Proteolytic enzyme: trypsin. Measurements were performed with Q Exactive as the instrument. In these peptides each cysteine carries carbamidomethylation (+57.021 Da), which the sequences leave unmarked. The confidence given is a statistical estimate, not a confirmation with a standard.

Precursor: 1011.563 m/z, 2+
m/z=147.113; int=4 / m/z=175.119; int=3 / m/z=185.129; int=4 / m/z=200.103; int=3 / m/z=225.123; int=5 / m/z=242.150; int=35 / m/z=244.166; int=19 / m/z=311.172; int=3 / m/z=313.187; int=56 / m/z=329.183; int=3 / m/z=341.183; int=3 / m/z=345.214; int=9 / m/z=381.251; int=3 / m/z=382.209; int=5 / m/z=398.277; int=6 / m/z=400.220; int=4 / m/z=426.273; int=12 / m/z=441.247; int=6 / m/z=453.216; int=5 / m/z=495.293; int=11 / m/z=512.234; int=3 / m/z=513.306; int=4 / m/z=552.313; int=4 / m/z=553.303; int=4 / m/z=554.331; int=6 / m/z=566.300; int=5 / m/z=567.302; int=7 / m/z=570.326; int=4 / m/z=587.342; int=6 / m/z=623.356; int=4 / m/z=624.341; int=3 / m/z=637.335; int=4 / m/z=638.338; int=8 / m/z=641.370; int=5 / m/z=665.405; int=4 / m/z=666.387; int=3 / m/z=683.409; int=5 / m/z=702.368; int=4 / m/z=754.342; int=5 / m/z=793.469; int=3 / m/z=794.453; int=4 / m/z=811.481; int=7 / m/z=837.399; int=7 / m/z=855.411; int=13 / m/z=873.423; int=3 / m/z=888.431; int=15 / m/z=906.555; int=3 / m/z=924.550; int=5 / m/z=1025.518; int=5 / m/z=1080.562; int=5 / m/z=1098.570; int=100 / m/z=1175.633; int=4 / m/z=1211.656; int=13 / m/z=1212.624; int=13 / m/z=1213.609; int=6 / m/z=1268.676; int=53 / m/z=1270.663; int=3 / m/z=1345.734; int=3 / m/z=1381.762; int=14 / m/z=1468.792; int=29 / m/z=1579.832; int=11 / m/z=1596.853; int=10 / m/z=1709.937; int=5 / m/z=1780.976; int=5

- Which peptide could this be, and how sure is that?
  LQALQSLGLPIGEDELTPK
Estimated probability: 0.99

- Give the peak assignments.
  147.113 (y1), 185.129 (int(AL)), 200.103 (int(QA)), 225.123 (b2-NH3), 242.150 (b2), 244.166 (y2), 311.172 (int(LQS-H2O)), 313.187 (b3), 329.183 (int(LQS)), 345.214 (y3), 381.251 (int(LGLP)), 398.277 (a4), 400.220 (int(ALQS)), 426.273 (b4), 441.247 (int(QALQ)), 512.234 (int(PIGED)), 554.331 (b5), 587.342 (y5), 623.356 (b6-H2O), 624.341 (b6-NH3), 702.368 (y6), 888.431 (y8), 924.550 (b9), 1080.562 (y10-H2O), 1098.570 (y10), 1211.656 (y11), 1268.676 (y12), 1381.762 (y13), 1468.792 (y14), 1579.832 (y15-NH3), 1596.853 (y15), 1709.937 (y16), 1780.976 (y17)